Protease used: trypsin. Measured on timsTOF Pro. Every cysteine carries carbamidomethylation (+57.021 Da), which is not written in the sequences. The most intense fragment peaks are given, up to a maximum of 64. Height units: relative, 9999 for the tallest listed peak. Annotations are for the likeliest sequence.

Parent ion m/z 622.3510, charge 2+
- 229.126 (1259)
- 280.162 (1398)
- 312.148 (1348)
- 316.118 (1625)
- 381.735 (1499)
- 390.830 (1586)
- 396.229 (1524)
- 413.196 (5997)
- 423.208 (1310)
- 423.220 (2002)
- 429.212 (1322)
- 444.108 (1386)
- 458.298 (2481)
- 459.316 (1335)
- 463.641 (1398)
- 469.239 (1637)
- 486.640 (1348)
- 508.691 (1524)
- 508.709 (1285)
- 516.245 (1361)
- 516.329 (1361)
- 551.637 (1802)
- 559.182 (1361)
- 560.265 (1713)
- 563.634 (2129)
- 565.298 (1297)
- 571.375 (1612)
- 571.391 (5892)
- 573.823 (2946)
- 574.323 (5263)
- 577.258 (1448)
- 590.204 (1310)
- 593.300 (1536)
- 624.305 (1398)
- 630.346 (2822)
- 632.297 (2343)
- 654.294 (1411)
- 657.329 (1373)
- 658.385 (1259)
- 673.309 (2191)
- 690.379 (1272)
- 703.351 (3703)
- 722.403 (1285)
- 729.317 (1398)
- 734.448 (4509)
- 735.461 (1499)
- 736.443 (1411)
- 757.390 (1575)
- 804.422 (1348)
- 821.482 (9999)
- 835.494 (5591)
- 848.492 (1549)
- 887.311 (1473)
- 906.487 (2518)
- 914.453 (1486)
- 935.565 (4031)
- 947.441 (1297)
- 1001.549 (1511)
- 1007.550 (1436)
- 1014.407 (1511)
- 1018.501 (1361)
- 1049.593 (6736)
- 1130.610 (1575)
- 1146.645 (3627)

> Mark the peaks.
229.13 is y(2)-NH3 | 423.22 is b(4) | 458.30 is y(4) | 571.39 is y(5) | 573.82 is y(10)++ | 673.31 is b(6) | 734.45 is y(6) | 821.48 is y(7) | 1049.59 is y(9) | 1146.65 is y(10)

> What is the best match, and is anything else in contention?
PPDLSYIVLAR, 0.99

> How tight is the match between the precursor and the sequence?
Expected m/z 622.3559; deviation -7.9 ppm.